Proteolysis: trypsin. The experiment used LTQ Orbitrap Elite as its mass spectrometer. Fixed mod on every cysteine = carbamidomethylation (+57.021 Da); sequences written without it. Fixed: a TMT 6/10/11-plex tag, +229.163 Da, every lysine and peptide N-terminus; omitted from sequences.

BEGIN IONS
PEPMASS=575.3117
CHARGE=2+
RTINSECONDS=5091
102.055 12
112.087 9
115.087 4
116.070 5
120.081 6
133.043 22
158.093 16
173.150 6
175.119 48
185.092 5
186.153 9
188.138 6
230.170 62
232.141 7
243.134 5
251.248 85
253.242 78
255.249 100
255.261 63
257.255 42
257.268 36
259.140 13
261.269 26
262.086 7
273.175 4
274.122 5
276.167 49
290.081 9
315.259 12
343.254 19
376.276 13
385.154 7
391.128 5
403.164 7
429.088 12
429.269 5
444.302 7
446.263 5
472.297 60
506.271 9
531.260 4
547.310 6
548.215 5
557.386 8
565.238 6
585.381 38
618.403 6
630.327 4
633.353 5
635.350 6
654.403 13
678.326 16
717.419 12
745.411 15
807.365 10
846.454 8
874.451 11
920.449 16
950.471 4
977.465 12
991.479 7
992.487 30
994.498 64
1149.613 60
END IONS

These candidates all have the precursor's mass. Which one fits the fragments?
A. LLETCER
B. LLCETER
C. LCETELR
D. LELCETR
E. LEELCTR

LELCETR, choice D. Number of matched b and y ions: 6 for A, 5 for B, 3 for C, 10 for D and 7 for E.

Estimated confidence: confident, 99%
Fragment ions: intact tag (230.170) | b2 (472.297) | p (1149.613) | y2 (276.167) | y1 (175.119) | b3 (585.381) | immonium C(cam) (133.043) | b1 (343.254) | y5 (678.326) | y1-NH3 (158.093) | b4 (745.411) | y2-NH3 (259.140) | a1 (315.259) | a4 (717.419) | immonium E (102.055) | b5 (874.451) | y6 (807.365) | immonium R-NH3 (112.087) | a3 (557.386) | a5 (846.454) | a2 (444.302) | internal ELC-H2O (385.154) | internal ELC (403.164) | y4 (565.238) | y4-NH3 (548.215) | internal CET (391.128)